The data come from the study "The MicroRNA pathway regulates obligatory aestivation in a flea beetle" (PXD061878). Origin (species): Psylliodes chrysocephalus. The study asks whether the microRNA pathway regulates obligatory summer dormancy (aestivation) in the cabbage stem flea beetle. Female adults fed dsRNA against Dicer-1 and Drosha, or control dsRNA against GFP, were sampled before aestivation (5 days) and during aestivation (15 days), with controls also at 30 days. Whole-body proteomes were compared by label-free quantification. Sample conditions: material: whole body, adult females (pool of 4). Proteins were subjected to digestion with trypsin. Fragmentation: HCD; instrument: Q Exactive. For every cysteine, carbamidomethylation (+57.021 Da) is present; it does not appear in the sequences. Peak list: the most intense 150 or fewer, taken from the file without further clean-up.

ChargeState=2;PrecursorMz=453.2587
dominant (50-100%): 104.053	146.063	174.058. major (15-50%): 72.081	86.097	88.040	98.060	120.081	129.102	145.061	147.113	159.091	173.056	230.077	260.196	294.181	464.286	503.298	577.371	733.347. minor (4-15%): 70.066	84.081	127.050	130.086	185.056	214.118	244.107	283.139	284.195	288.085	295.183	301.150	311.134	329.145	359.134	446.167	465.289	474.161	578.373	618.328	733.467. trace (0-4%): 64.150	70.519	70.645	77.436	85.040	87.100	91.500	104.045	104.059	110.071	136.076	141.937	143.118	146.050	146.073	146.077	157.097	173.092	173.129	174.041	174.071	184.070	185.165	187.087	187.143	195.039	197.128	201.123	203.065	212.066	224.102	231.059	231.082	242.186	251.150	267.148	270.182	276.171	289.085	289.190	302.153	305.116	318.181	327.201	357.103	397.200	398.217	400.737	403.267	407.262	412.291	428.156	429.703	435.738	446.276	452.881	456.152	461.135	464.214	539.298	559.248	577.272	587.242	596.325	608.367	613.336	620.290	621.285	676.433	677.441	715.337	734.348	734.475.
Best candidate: DGGVLGIFK 0.99
Mods: none | Elemental formula: C42H68N10O12 | Precursor error: +1.1 ppm | Explained intensity: 47% | Backbone bonds with an ion: 7 of 8 | Organism: Psylliodes chrysocephalus | Precursor neutral mass: 904.503 Da
Matched peaks:
147.113	y1 +K
294.181	y2 +F
407.262	y3 +I
464.286	y4 +G
577.371	y5 +L
289.190	y5++
676.433	y6 +V
733.467	y7 +G
173.056	b2 +DG
230.077	b3 +G
329.145	b4 +V
129.102	y1-H2O
130.086	y1-NH3
276.171	y2-H2O
446.276	y4-H2O
212.066	b3-H2O
311.134	b4-H2O
88.040	a1
145.061	a2
301.150	a4
214.118	internal GGV
270.182	internal GVL
284.195	internal LGI
318.181	internal GIF
327.201	internal GGVL
72.081	imm. V
84.081	imm. K-NH3
86.097	imm. L/I
120.081	imm. F
87.100	imm. L/I 13C
231.082	b3 13C
295.183	y2 13C
302.153	a4 13C
465.289	y4 13C
578.373	y5 13C
677.441	y6 13C
734.475	y7 13C